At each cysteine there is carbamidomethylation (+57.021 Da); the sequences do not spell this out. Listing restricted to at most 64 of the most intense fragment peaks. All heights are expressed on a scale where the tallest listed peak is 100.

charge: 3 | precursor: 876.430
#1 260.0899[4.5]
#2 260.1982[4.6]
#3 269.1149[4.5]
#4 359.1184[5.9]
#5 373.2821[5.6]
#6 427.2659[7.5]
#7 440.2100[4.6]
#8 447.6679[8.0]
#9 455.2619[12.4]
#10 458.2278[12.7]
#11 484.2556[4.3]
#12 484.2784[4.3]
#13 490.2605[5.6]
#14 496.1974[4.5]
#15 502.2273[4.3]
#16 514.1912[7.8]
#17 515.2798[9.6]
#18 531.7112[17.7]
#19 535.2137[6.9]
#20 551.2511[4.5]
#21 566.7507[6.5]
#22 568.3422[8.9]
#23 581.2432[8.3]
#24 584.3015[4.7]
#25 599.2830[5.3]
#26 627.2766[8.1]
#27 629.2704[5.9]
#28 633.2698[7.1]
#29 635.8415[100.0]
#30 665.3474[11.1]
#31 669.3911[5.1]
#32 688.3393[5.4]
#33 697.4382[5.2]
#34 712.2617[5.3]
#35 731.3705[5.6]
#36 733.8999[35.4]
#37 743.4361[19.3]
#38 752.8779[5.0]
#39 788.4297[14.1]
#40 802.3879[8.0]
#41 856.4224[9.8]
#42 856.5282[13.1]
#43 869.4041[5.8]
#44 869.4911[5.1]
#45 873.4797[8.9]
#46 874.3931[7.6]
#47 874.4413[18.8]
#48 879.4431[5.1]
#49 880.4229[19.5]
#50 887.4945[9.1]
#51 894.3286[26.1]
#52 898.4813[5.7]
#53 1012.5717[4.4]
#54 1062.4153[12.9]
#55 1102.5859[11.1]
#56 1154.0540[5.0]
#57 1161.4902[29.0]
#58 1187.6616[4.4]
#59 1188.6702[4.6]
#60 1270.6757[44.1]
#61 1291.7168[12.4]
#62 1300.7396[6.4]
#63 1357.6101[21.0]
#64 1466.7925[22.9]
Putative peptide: FANSDPDM[Oxidation]PAVPVPASQVNDWLLK [probable]
PTMs: oxidation on M8; Molecular formula: C118H179N29O37S; Matched intensity: 49%; Bonds covered: 10 of 23; Neutral mass: 2626.268 Da; Peptide ends: one end was not made by the enzyme; Residues the ladder does not order: F1-D5, P6-M8, P9-A10, P12-V13, P14-A15, S16-Q17, N19-W21, L23-K24
Explained peaks: 635.8415 -> y11++ | 1270.6757 -> y11 | 733.8999 -> y13++ | 1161.4902 -> b11 | 894.3286 -> b8 | 1466.7925 -> y13 | 1357.6101 -> b13 | 788.4297 -> y6 | 1062.4153 -> b10 | 1102.5859 -> y9 | 887.4945 -> y7 | 627.2766 -> int PDM[Oxidation]PAV | 535.2137 -> b5 | 373.2821 -> y3 | 869.4911 -> y7-H2O | 260.1982 -> y2

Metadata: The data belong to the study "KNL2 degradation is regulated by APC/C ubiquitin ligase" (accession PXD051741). The biological source of the sample is Arabidopsis thaliana. Sample details: extract: IgG bead affinity purification, in-gel tryptic digest. Protease used: trypsin. Acquisition was done on maXis.